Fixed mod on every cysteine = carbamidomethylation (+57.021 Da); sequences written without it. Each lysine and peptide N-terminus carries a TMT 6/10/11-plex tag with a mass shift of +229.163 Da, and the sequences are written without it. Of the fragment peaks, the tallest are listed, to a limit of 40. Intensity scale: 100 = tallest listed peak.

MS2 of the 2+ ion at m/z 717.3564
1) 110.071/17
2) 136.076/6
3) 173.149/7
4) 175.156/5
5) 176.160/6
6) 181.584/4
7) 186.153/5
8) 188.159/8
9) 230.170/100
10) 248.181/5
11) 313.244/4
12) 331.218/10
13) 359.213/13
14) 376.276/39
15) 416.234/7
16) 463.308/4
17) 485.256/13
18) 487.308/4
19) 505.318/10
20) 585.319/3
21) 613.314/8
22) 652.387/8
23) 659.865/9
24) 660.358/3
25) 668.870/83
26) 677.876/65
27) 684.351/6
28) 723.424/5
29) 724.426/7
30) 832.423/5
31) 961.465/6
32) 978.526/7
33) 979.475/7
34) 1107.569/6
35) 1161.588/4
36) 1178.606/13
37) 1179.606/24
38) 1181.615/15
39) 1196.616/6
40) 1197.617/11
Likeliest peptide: EGS(ph)QAFEK
Match confidence: near certain
Chemical formula: C54[13C]8H99N12[15N]2O22P
Precursor error: -1.6 ppm
Intensity explained: 39%
Protein match: Protein KRI1, putative (PF3D7_0825500, Q8IB88)
Organism: Plasmodium falciparum
Observed mass: 1432.698 Da
Order not fixed by the main ion series: S3-Q4
Identified fragments: intact tag = 230.17, a1 = 331.22, b1 = 359.21, y1 = 376.28, b2 = 416.23, b3-H3PO4 = 485.26, y2-H2O = 487.31, y2 = 505.32, b4-H3PO4 = 613.31, y3 = 652.39, b5-H3PO4 = 684.35, y4 = 723.42

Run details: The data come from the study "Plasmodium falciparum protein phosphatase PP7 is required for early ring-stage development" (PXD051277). The sample was sourced from Plasmodium falciparum 3D7. Sample conditions: strain: 3D7 DiCre PP7-HA:loxP; material: schizonts (saponin-lysed parasite pellet); medium: RPMI 1640 with Albumax II in human erythrocytes; extract: SMOAC phosphopeptide enrichment, basic reversed-phase fractionation; tmt channels: vehicle (DMSO) vs rapamycin-induced PP7 disruption, 5 each; fraction: fraction 4. The proteins had been digested by trypsin. For these measurements the instrument was Orbitrap Eclipse and fragmentation was done by HCD.